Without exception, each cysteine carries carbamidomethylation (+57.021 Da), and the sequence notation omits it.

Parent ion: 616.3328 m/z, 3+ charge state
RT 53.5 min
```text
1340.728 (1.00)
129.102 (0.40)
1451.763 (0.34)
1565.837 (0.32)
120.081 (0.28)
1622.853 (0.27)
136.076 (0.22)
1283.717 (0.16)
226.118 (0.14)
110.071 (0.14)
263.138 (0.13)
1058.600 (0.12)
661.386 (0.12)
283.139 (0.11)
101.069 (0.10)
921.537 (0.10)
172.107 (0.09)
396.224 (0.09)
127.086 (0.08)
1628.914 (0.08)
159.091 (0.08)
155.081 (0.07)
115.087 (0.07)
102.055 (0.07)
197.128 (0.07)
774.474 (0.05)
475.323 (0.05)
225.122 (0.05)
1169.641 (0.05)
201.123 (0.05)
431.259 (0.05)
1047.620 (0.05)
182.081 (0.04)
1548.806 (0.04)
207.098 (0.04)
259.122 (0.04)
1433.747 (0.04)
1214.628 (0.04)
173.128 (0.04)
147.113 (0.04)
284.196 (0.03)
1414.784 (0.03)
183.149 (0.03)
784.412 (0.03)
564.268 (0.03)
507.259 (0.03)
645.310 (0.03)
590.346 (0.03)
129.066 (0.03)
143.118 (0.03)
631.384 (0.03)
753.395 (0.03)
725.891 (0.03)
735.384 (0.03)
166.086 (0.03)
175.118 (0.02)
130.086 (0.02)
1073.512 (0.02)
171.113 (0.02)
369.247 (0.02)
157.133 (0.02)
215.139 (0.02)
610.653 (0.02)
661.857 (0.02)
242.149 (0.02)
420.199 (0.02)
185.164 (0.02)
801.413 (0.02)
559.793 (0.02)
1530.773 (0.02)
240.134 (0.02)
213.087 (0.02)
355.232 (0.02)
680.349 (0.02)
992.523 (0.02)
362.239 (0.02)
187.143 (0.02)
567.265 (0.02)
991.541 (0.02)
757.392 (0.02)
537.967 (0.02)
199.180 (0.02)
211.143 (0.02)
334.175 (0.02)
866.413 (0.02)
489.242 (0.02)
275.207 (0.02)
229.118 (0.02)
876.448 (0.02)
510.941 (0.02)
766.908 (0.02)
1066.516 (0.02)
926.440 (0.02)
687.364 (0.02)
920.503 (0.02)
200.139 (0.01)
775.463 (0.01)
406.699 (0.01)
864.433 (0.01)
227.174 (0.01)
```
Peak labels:
147.113,y1 +K
275.207,y2 +K
362.239,y3 +S
475.323,y4 +L
590.346,y5 +D
661.386,y6 +A
774.474,y7 +I
921.537,y8 +F
1058.600,y9 +H
1283.717,y11 +PQ
1340.728,y12 +G
1565.837,y14 +PQ
1622.853,y15 +G
225.122,b2 +[Gln->pyro-Glu]-QL
507.259,b5 +GPQ
926.440,b9
1073.512,b10 +F
129.102,y1-H2O
130.086,y1-NH3
1169.641,y10-NH3
661.857,y12-H2O^2
1451.763,y13-NH3
725.891,y13-H2O^2
1548.806,y14-NH3
489.242,b5-H2O
197.128,a2
610.653,precursor-NH3^3
127.086,int(GP-CO)
143.118,int(LG-CO)
155.081,int(GP)
171.113,int(LG)
173.128,int(LS-CO)
201.123,int(LS)
226.118,int(PQ)
229.118,int(DL)
283.139,int(GPQ)
396.224,int(LGPQ)
420.199,int(GPQH)
645.310,int(PQGPQH)
101.069,imm. Q
110.071,imm. H
120.081,imm. F
Proposed peptide: [Gln->pyro-Glu]-QLGPQGPQHFIADLSKK (prob. 99%)
Modified residues: cyclisation to pyroglutamate on the N-terminus
Chemical formula: C84H131N23O24
Theoretical neutral mass: 1845.9737 Da
Error: +1.5 ppm
Backbone bonds with an ion: 13 of 16
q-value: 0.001
Protein's organism: Mus musculus
Precursor neutral mass: 1845.977 Da
Residues the ladder does not order: Q1-L2, P4-Q5, P7-Q8

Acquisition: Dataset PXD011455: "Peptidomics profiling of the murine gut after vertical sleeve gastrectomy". In terms of species, the sample is from Mus musculus. The study asks whether raised plasma GLP-1 and PYY after bariatric surgery come from changes in gut hormone production. Peptides were profiled in stomach, intestinal regions and pancreas of mice after vertical sleeve gastrectomy or sham surgery. Experimental condition: extract: 80% acetonitrile supernatant, HLB solid phase extraction, reduced and alkylated peptides. No protease was used to prepare these peptides. Spectra from Q Exactive.